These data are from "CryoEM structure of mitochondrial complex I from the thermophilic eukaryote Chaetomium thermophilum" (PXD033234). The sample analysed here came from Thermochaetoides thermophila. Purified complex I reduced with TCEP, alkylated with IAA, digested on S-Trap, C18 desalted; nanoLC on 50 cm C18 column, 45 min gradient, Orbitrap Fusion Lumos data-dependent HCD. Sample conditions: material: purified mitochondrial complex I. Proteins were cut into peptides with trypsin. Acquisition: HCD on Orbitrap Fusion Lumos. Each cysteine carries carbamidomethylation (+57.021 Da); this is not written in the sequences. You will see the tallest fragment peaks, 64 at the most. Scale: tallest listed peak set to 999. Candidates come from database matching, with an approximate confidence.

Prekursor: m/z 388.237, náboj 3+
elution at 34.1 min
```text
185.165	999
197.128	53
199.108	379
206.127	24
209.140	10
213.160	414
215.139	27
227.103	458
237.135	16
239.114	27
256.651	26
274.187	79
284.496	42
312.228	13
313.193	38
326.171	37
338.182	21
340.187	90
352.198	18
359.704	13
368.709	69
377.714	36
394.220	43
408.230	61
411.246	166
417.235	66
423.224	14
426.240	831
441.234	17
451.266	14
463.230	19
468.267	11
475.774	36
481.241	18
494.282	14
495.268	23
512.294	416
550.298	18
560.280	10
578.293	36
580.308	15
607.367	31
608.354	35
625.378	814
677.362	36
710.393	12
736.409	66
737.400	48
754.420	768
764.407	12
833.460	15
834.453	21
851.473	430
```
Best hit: VIVPELTHVR (0.99)
Mods: none
Molecular formula: C53H91N15O14
Calculated monoisotopic mass: 1161.6870 Da
Explained intensity: 97%
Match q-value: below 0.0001
Residues whose order the peaks leave open: V1-I2, V9-R10
Fragment matches: y(2)+ 274.19, y(3)+ 411.25, y(3)++ 206.13, y(4)+ 512.29, y(4)++ 256.65, y(5)+ 625.38, y(5)++ 313.19, y(6)+ 754.42, y(6)++ 377.71, y(7)+ 851.47, y(7)++ 426.24, y(7)+++ 284.50, y(8)++ 475.77, b(2)+ 213.16, b(3)+ 312.23, y(3)-NH3+ 394.22, y(4)-H2O+ 494.28, y(4)-NH3+ 495.27, y(5)-H2O+ 607.37, y(5)-NH3+ 608.35, y(6)-H2O+ 736.41, y(6)-NH3+ 737.40, y(6)-H2O++ 368.71, y(7)-H2O+ 833.46, y(7)-NH3+ 834.45, y(7)-H2O++ 417.24, a(2)+ 185.17, int. VP 197.13, int. PE-CO 199.11, int. HV-CO 209.14, int. LT 215.14, int. PE 227.10, int. HV 237.14, int. TH 239.11, int. VPE 326.17, int. THV 338.18, int. PEL 340.19, int. LTH 352.20, int. PELT 441.23, int. LTHV 451.27, int. ELTH 481.24, int. PELTH 578.29, int. PELTHV 677.36